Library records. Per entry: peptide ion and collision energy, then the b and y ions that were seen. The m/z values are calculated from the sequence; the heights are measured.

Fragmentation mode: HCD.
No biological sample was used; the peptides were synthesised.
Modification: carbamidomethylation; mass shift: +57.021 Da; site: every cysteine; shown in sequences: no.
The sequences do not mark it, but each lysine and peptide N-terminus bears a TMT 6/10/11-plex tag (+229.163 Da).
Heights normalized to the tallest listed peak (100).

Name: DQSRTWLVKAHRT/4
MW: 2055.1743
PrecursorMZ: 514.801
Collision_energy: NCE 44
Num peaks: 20
120.066 15 y1
276.167 9 y2
345.197 100 b1
358.698 18 b4^2+
413.226 9 y3
421.264 9 y5^2+
470.798 16 y6^2+
473.256 28 b2
484.263 11 y4
502.262 9 b6^2+
524.980 22 b9^3+
527.340 21 y7^2+
548.659 10 b10^3+
558.804 13 b7^2+
560.288 17 b3
571.335 8 y12^3+
594.346 25 b11^3+
608.338 6 b8^2+
620.380 17 y8^2+
670.904 8 y9^2+

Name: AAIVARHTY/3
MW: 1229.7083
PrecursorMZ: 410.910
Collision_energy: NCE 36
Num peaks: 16
182.081 17 y1
283.129 4 y2
301.207 33 b1
372.244 100 b2
406.271 35 b6^2+
420.188 5 y3
474.801 7 b7^2+
485.328 48 b3
576.289 4 y4
584.397 18 b4
647.326 29 y5
655.434 9 b5
746.394 16 y6
811.535 4 b6
859.478 2 y7
930.516 1 y8

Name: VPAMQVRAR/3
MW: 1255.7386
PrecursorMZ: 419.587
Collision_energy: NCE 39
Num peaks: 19
175.119 49 y1
246.156 9 y2
251.166 2 y4^2+
315.196 3 y5^2+
329.239 62 b1
380.716 5 y6^2+
416.235 6 y7^2+
426.291 4 b2
464.761 100 y8^2+
497.328 56 b3
501.326 4 y4
506.302 7 b7^2+
541.821 2 b8^2+
628.369 10 b4
629.384 6 y5
756.428 2 b5
760.425 3 y6
831.462 3 y7
928.515 7 y8

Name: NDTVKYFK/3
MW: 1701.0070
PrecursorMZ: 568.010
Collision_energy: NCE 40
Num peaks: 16
344.213 29 b1
376.276 51 y1
459.240 100 b2
508.811 27 b5^2+
522.336 22 y4^2+
523.344 53 y2
560.288 41 b3
571.871 12 y5^2+
590.342 20 b6^2+
622.394 53 y6^2+
659.356 33 b4
663.877 12 b7^2+
679.908 12 y7^2+
686.407 63 y3
1016.614 4 b5
1043.665 10 y4

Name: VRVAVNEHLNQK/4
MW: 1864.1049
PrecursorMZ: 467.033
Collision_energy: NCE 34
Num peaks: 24
243.174 3 b2^2+
252.671 2 y2^2+
309.692 3 y3^2+
366.234 1 y4^2+
376.276 29 y1
377.760 1 b5^2+
378.891 31 b8^3+
416.586 6 b9^3+
434.782 13 b6^2+
454.600 16 b10^3+
460.931 1 y10^3+
497.286 4 b11^3+
499.303 100 b7^2+
504.334 25 y2
556.307 2 y7^2+
567.833 65 b8^2+
605.841 2 y8^2+
618.377 37 y3
624.375 4 b9^2+
641.359 1 y9^2+
681.396 3 b10^2+
731.461 5 y4
868.557 1 b6
997.599 8 b7

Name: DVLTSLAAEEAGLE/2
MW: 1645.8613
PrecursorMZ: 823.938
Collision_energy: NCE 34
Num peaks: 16
148.060 25 y1
261.145 22 y2
318.166 5 y3
345.197 19 b1
389.203 8 y4
444.266 17 b2
557.350 29 b3
658.397 32 b4
745.429 63 b5
858.513 61 b6
929.551 100 b7
1000.588 54 b8
1129.630 27 b9
1258.673 14 b10
1329.710 5 b11
1386.731 7 b12

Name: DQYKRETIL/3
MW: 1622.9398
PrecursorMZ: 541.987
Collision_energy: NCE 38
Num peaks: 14
132.102 24 y1
245.186 12 y2
345.197 100 b1
473.256 35 b2
475.276 4 y4
494.821 5 y6^2+
497.292 64 b4^2+
575.343 4 b5^2+
576.353 10 y7^2+
636.319 5 b3
639.864 6 b6^2+
640.382 89 y8^2+
690.388 5 b7^2+
746.930 2 b8^2+

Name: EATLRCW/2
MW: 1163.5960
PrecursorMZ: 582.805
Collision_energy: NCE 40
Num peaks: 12
205.097 18 y1
359.213 46 b1
365.128 40 y2
400.745 48 b5^2+
430.250 34 b2
480.760 12 b6^2+
521.229 7 y3
531.298 100 b3
634.313 6 y4
644.382 44 b4
735.361 7 y5
806.398 34 y6

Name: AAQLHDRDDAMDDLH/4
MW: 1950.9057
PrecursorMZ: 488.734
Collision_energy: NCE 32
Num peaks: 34
156.077 100 y1
269.161 34 y2
301.207 6 b1
315.631 1 y5^2+
341.196 1 b7^3+
372.244 19 b2
375.727 4 b5^2+
379.539 4 b8^3+
384.188 4 y3
417.881 55 b9^3+
433.240 2 b6^2+
441.560 14 b10^3+
447.183 9 y11^3+
484.877 2 y12^3+
485.240 4 b11^3+
499.215 12 y4
500.303 40 b3
523.582 18 b12^3+
544.227 2 y9^2+
561.925 43 b13^3+
568.804 3 b8^2+
599.619 1 b14^3+
601.741 10 y10^2+
613.387 13 b4
626.318 20 b9^2+
630.255 4 y5
661.836 25 b10^2+
670.270 15 y11^2+
701.292 5 y6
726.812 3 y12^2+
727.356 5 b11^2+
784.870 6 b12^2+
842.383 30 b13^2+
865.473 1 b6

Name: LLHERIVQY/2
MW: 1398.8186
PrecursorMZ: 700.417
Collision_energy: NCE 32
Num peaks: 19
182.081 8 y1
310.140 14 y2
343.254 69 b1
361.724 10 b4^2+
409.208 3 y3
439.774 55 b5^2+
456.338 45 b2
496.316 26 b6^2+
545.850 51 b7^2+
593.397 30 b3
609.880 84 b8^2+
678.393 47 y5
722.440 29 b4
807.436 22 y6
878.541 5 b5
944.495 69 y7
991.625 7 b6
1057.579 100 y8
1090.693 12 b7

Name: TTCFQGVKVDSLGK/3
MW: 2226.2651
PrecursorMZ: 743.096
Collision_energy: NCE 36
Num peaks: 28
331.218 26 b1
376.276 54 y1
432.266 11 b2
433.297 44 y2
592.296 20 b3
602.887 29 y7^2+
633.413 93 y4
652.421 7 y8^2+
680.932 24 y9^2+
690.889 47 b8^2+
739.365 14 b4
740.423 20 b9^2+
744.961 9 y10^2+
748.440 40 y5
797.937 100 b10^2+
818.495 18 y11^2+
841.453 17 b11^2+
847.509 38 y6
867.423 22 b5
897.995 11 b12^2+
898.511 24 y12^2+
924.445 20 b6
926.506 9 b13^2+
949.034 30 y13^2+
1023.513 22 b7
1204.767 18 y7
1360.856 5 y9
1594.866 3 b10

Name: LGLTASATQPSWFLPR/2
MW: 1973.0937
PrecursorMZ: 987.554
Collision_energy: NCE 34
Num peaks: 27
175.119 16 y1
272.172 57 y2
343.254 100 b1
385.256 18 y3
400.276 72 b2
513.360 88 b3
532.324 13 y4
614.407 58 b4
685.445 40 b5
718.404 8 y5
772.477 33 b6
805.436 4 y6
843.514 26 b7
902.488 49 y7
944.561 22 b8
1030.547 10 y8
1072.620 47 b9
1131.595 14 y9
1202.632 12 y10
1256.705 6 b11
1289.664 18 y11
1360.701 17 y12
1442.784 2 b12
1461.749 18 y13
1589.853 3 b13
1631.854 11 y15
1702.937 2 b14

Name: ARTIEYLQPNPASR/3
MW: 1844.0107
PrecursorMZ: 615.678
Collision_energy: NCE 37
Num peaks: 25
175.119 30 y1
215.624 4 y4^2+
229.158 7 b2^2+
262.151 4 y2
279.682 7 b3^2+
321.172 12 y6^2+
333.188 3 y3
336.224 3 b4^2+
400.745 51 b5^2+
430.241 43 y4
482.277 42 b6^2+
538.819 40 b7^2+
544.284 13 y5
602.848 78 b8^2+
641.337 100 y6
651.374 1 b9^2+
708.396 15 b10^2+
769.395 10 y7
800.483 7 b5
835.957 3 b13^2+
882.479 4 y8
963.546 7 b6
1045.542 3 y9
1076.630 6 b7
1204.689 4 b8

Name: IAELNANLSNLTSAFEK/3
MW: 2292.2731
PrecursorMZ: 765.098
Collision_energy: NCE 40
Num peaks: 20
343.254 19 b1
376.276 99 y1
414.291 22 b2
505.318 76 y2
543.334 79 b3
569.819 17 y8^2+
652.387 100 y3
656.418 67 b4
723.424 56 y4
770.461 83 b5
810.456 73 y5
841.498 70 b6
911.504 67 y6
955.541 98 b7
1024.588 11 y7
1068.625 18 b8
1138.631 13 y8
1155.657 9 b9
1225.663 13 y9
1269.700 9 b10